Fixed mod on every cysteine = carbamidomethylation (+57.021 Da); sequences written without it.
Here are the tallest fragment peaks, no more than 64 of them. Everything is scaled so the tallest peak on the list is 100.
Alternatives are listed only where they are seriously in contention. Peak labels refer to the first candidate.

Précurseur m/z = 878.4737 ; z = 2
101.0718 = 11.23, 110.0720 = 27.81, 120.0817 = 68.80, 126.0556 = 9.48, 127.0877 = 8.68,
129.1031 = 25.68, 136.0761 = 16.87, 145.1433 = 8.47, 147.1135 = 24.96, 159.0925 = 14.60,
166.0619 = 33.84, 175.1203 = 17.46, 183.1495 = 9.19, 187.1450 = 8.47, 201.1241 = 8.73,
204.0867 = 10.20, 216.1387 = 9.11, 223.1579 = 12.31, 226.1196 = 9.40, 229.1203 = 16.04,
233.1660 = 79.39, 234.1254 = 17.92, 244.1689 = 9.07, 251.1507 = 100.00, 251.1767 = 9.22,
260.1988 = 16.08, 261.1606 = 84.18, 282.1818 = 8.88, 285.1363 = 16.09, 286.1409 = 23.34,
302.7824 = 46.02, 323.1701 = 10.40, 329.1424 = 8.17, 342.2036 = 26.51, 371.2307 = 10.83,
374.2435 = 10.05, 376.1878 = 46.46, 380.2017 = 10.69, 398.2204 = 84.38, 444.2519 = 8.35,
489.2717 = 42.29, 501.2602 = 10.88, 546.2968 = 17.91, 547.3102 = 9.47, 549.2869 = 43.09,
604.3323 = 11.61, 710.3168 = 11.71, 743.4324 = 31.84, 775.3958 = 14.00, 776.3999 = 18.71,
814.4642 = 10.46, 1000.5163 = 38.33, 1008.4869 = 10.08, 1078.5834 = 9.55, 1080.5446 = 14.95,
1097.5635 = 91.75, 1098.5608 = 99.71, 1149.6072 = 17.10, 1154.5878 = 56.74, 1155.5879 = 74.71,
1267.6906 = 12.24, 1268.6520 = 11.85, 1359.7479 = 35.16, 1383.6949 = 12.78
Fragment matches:
147.11: y_1+
260.20: y_2+
604.33: y_5+
775.40: y_7+
1000.52: y_9+
1097.56: y_10+
549.29: y_10++
1154.59: y_11+
261.16: b_2+
374.24: b_3+
489.27: b_4+
129.10: y_1-H2O+
371.23: y_3-NH3+
1080.54: y_10-NH3+
233.17: a_2+
286.14: int. DLG
323.17: int. PPQ
342.20: int. LDL
376.19: int. FLD
101.07: immonium Q
120.08: immonium F
1098.56: y_10+ M+1
1155.59: y_11+ M+1
Assignment: LFLDLGPPQGNSEQIK
Reliability: confident
Elemental formula: C79H126N20O25
Intensity explained: 55%
Bond coverage: 10 of 15
Measured neutral mass: 1754.933 Da

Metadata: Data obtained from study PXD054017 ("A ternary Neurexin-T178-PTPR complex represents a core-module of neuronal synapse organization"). Organisms in this study: Mus musculus and Rattus norvegicus. Enzyme: trypsin. Precursors were fragmented using HCD.